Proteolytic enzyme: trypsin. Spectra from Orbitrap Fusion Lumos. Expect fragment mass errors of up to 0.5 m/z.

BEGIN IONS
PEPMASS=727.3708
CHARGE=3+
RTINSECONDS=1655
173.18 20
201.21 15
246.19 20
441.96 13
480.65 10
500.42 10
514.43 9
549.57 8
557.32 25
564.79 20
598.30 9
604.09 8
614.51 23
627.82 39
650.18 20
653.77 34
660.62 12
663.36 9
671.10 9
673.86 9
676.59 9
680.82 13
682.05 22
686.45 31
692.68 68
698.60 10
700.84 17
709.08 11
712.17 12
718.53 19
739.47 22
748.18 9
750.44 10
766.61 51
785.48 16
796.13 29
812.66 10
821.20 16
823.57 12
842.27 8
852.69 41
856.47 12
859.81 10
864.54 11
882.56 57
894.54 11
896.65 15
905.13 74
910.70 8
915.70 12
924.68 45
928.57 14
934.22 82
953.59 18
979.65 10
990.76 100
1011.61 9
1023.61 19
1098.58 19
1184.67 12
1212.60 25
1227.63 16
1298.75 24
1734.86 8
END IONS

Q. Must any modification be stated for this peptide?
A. No.

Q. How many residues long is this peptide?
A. The peptide has 20 residues.

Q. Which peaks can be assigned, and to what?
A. 246.19: y2 +AR | 557.32: y5 +PVD | 686.45: y6 +E | 785.48: y7 +V | 882.56: y8 +P | 441.96: y8²⁺ | 953.59: y9 +A | 766.61: y14²⁺ | 852.69: y16²⁺ +GD | 934.22: y17²⁺ +Y | 990.76: y18²⁺ +L | 201.21: b2 +TV | 564.79: b10²⁺ | 1227.63: b11 +V | 614.51: b11²⁺ | 1298.75: b12 +A | 650.18: b12²⁺ | 698.60: b13²⁺ +P | 748.18: b14²⁺ +V | 812.66: b15²⁺ +E | 910.70: b17²⁺ +PV | 864.54: y8-H2O | 173.18: a2

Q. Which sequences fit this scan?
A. {"TVLYGDHRDAVAPVEPVDAR": "highly likely"}

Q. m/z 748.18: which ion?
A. At m/z 748.18 the ion is b14²⁺, which denotes the first 14 residues (TVLYGDHRDAVAPV), charge 2+.

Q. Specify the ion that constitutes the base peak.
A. Peak m/z 990.76 -> y18²⁺: the last 18 residues (LYGDHRDAVAPVEPVDAR), charge 2+.

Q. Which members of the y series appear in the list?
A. y2, y5, y6, y7, y8, y9, y14, y16, y17 and y18.

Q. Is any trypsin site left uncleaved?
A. The chain stayed uncut after R8, which makes 1.